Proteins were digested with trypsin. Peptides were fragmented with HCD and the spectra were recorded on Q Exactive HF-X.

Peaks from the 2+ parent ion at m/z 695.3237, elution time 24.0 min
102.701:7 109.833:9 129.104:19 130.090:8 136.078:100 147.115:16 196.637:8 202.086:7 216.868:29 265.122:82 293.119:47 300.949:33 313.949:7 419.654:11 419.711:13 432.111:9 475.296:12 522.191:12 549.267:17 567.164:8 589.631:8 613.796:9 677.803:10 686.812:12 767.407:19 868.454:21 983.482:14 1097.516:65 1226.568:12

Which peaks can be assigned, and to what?
m/z 136.078: Y immonium
m/z 265.122: a2
m/z 1097.516: y9
m/z 293.119: b2
m/z 868.454: y7
m/z 767.407: y6
m/z 129.104: y1-H2O
m/z 549.267: y9 2+
m/z 147.115: y1
m/z 983.482: y8
m/z 686.812: parent-NH3 2+
m/z 475.296: y4
m/z 522.191: b4
m/z 1226.568: y10
m/z 613.796: y10 2+
m/z 130.090: y1-NH3

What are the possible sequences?
YENDTYEEAKK, almost certain